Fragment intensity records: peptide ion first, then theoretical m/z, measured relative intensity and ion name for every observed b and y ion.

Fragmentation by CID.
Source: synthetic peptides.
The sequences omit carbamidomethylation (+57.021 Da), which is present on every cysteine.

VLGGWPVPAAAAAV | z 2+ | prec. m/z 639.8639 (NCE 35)
189.123|7 [y2], 213.160|1 [b2], 260.160|7 [y3], 270.181|1 [b3], 327.203|3 [b4]
331.198|4 [y4], 402.235|4 [y5], 473.272|3 [y6], 513.282|48 [b5], 570.325|100 [y7]
610.335|22 [b6], 669.393|1 [y8], 709.403|92 [b7], 766.446|41 [y9], 806.456|3 [b8]
877.493|12 [b9], 948.530|11 [b10], 952.525|8 [y10], 1009.547|13 [y11], 1019.567|27 [b11]
1066.568|14 [y12], 1090.604|61 [b12], 1161.641|16 [b13]

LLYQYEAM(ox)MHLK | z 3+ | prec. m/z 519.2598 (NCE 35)
147.113|1 [y1], 199.132|7 [y3²⁺], 227.175|6 [b2], 260.197|1 [y2], 264.652|1 [y4²⁺]
338.169|1 [y5²⁺], 373.688|1 [y6²⁺], 390.239|1 [b3], 397.256|1 [y3], 438.209|1 [y7²⁺]
528.296|1 [y4], 583.770|3 [y9²⁺], 648.791|1 [b10²⁺], 665.302|100 [y10²⁺], 675.332|1 [y5]
681.361|1 [b5], 705.333|1 [b11²⁺], 721.844|9 [y11²⁺], 746.369|1 [y6], 810.403|1 [b6]
875.411|1 [y7], 881.440|1 [b7], 1038.475|1 [y8], 1159.516|1 [b9], 1296.575|1 [b10]

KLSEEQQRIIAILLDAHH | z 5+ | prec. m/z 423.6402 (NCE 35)
122.062|1 [y3³⁺], 147.071|1 [y2²⁺], 156.077|17 [y1], 165.113|1 [b3²⁺], 182.590|3 [y3²⁺]
198.099|1 [y5³⁺], 235.794|2 [y6³⁺], 240.104|2 [y4²⁺], 242.186|8 [b2], 273.489|5 [y7³⁺]
293.136|4 [y2], 294.155|8 [b5²⁺], 296.646|5 [y5²⁺], 297.168|8 [y8³⁺], 329.218|4 [b3]
333.845|7 [b8³⁺], 334.863|7 [y9³⁺], 353.188|21 [y6²⁺], 358.185|13 [b6²⁺], 364.173|5 [y3]
371.540|8 [b9³⁺], 372.557|7 [y10³⁺], 409.730|59 [y7²⁺], 432.914|4 [b11³⁺], 458.261|12 [b4]
467.277|100 [y12³⁺], 470.609|8 [b12³⁺], 479.200|11 [y4], 500.265|21 [b8²⁺], 501.790|20 [y9²⁺]
508.303|2 [b13³⁺], 509.963|55 [y13³⁺], 552.978|12 [y14³⁺], 556.807|75 [b9²⁺], 558.332|20 [y10²⁺]
584.340|6 [b15³⁺], 587.304|9 [b5], 592.284|11 [y5], 613.349|17 [b10²⁺], 625.002|1 [y16³⁺]
636.383|1 [y11²⁺], 648.867|19 [b11²⁺], 653.706|1 [b17³⁺], 700.412|1 [y12²⁺], 705.368|10 [y6]
705.409|10 [b12²⁺], 715.362|2 [b6], 761.951|4 [b13²⁺], 764.441|1 [y13²⁺], 818.452|1 [y7]
818.493|1 [b14²⁺], 828.963|1 [y14²⁺], 843.421|1 [b7], 889.489|1 [y8], 999.522|1 [b8]
1002.573|1 [y9], 1115.657|1 [y10]

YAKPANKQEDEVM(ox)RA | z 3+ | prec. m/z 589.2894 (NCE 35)
230.631|1 [b4²⁺], 235.108|30 [b2], 246.156|6 [y2], 246.634|2 [y4²⁺], 266.150|1 [b5²⁺]
311.155|2 [y5²⁺], 323.171|1 [b6²⁺], 363.203|6 [b3], 368.668|2 [y6²⁺], 387.219|1 [b7²⁺]
393.191|25 [y3], 433.190|1 [y7²⁺], 451.248|19 [b8²⁺], 460.255|4 [b4], 492.260|30 [y4]
497.219|8 [y8²⁺], 515.769|22 [b9²⁺], 531.293|12 [b5], 561.266|11 [y9²⁺], 573.283|76 [b10²⁺]
618.288|5 [y10²⁺], 621.302|46 [y5], 637.804|10 [b11²⁺], 645.336|7 [b6], 653.806|5 [y11²⁺]
687.338|2 [b12²⁺], 702.333|91 [y12²⁺], 736.329|38 [y6], 766.380|100 [y13²⁺], 773.430|41 [b7]
801.899|17 [y14²⁺], 838.907|3 [b14²⁺], 865.372|32 [y7], 901.489|2 [b8], 993.431|10 [y8]
1030.532|3 [b9], 1121.526|1 [y9], 1145.559|1 [b10], 1403.658|2 [y12]

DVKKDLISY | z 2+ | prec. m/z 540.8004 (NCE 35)
182.081|8 [y1], 215.103|4 [b2], 269.113|31 [y2], 343.198|1 [b3], 350.205|1 [b6²⁺]
382.197|2 [y3], 406.747|3 [b7²⁺], 433.753|25 [y7²⁺], 450.263|9 [b8²⁺], 471.293|1 [b4]
483.287|100 [y8²⁺], 495.281|2 [y4], 586.320|3 [b5], 610.308|1 [y5], 699.404|5 [b6]
738.403|13 [y6], 812.488|42 [b7], 866.498|16 [y7], 899.520|5 [b8]

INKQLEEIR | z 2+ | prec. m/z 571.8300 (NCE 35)
175.119|6 [y1], 228.134|10 [b2], 288.203|48 [y2], 299.190|1 [b5²⁺], 330.190|1 [y5²⁺]
356.229|9 [b3], 394.219|1 [y6²⁺], 417.246|24 [y3], 428.232|1 [b7²⁺], 458.267|90 [y7²⁺]
484.288|30 [b4], 515.288|59 [y8²⁺], 546.288|37 [y4], 597.372|9 [b5], 659.372|67 [y5]
726.414|13 [b6], 787.431|100 [y6], 855.457|27 [b7], 915.526|34 [y7], 968.541|8 [b8]
1029.569|2 [y8]

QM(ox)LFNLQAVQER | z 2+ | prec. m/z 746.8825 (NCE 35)
276.101|5 [b2], 304.162|13 [y2], 389.185|5 [b3], 422.238|1 [y7²⁺], 432.220|100 [y3]
479.259|1 [y8²⁺], 531.289|37 [y4], 536.254|7 [b4], 552.793|5 [y9²⁺], 602.326|86 [y5]
609.336|5 [y10²⁺], 650.297|3 [b5], 682.853|30 [y11²⁺], 730.384|89 [y6], 763.381|6 [b6]
843.468|39 [y7], 891.439|7 [b7], 957.511|63 [y8], 962.476|5 [b8], 1061.545|17 [b9]
1104.580|32 [y9], 1189.603|3 [b10], 1217.664|29 [y10], 1318.646|3 [b11], 1364.699|1 [y11]

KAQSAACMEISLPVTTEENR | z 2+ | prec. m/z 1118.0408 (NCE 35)
328.198|1 [b3], 415.230|1 [b4], 418.204|2 [y3], 486.267|2 [b5], 547.247|3 [y4]
557.304|3 [b6], 589.271|1 [b11²⁺], 629.836|1 [y11²⁺], 648.295|5 [y5], 694.339|1 [b13²⁺]
694.357|1 [y12²⁺], 717.335|2 [b7], 749.342|13 [y6], 839.892|1 [y14²⁺], 844.921|1 [b16²⁺]
848.375|8 [b8], 848.411|8 [y7], 875.411|1 [y15²⁺], 909.442|1 [b17²⁺], 945.464|100 [y8]
954.445|1 [y17²⁺], 977.418|11 [b9], 1030.985|1 [b19²⁺], 1058.548|18 [y9], 1090.502|24 [b10]
1145.580|44 [y10], 1177.534|10 [b11], 1258.664|20 [y11], 1290.618|37 [b12], 1387.671|14 [b13]
1387.706|14 [y12], 1486.739|7 [b14], 1518.747|10 [y13], 1587.787|2 [b15], 1678.777|9 [y14]
1688.835|1 [b16], 1749.815|8 [y15], 1817.877|1 [b17], 1820.852|3 [y16], 1907.884|4 [y17]
1946.920|2 [b18]